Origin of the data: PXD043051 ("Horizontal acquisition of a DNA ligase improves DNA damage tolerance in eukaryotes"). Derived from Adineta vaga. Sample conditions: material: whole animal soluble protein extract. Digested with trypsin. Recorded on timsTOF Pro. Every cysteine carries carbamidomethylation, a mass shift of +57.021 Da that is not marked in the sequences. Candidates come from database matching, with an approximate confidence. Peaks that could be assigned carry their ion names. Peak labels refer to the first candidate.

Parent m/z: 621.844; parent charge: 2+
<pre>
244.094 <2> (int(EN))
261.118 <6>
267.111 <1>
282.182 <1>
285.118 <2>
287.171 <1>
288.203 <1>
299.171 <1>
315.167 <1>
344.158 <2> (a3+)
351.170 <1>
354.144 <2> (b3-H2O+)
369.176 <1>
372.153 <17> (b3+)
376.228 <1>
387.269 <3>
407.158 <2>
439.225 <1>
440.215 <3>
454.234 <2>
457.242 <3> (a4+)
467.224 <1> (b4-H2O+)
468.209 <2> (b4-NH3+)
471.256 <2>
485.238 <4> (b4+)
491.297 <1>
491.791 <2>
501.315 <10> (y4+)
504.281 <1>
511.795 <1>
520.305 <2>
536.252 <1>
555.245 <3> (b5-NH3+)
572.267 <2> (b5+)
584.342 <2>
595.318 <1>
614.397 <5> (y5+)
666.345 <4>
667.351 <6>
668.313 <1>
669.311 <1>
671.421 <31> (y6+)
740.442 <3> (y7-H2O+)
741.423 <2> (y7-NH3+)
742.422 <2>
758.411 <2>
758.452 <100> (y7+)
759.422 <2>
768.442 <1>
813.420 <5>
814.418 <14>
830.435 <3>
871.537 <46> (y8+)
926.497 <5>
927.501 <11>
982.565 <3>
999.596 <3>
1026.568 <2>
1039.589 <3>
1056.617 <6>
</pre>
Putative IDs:
* QENLSGITPKR (99%)
Explained intensity: 67%; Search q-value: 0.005; Neutral mass: 1241.673 Da
Likely interfering peptide: GSAVLFYQDLK, 2+, precursor 620.83. Ions: b4+ = 315.167, y5+ = 666.345, y6+ = 813.420, y7+ = 926.497